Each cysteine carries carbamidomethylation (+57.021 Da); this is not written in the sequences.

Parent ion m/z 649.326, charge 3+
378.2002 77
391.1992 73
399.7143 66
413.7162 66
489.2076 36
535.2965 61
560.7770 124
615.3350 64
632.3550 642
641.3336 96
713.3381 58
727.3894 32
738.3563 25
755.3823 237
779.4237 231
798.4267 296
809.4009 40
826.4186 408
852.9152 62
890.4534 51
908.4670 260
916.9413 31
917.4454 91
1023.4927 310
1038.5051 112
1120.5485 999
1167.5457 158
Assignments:
y4	535.2965
y5 +P	632.3550
y6 +F	779.4237
y7 +E	908.4670
y8 +D	1023.4927
y9 +P	1120.5485
y9 2+	560.7770
y14 2+	852.9152
y15 2+ +Q	916.9413
b5	641.3336
b6 +N	755.3823
b7 +A	826.4186
b7 2+	413.7162
b9 +PD	1038.5051
b10 +E	1167.5457
y7-H2O	890.4534
b6-NH3	738.3563
b7-NH3	809.4009
a6	727.3894
a7	798.4267
Match: IQRENNAPDEFPNFVR
Chance of being right: 99%
Mods: none
Monoisotopic mass: 1944.9442 Da
Bonds covered: 10 of 15

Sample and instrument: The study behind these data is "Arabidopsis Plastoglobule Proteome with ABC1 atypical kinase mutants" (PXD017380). The biological source of the sample is Arabidopsis thaliana. Sample conditions: strain: Col-0; time: 2.5 weeks growth; medium: soil, 16 hour photoperiod. Proteolysis: trypsin. The peptides were measured on Q Exactive.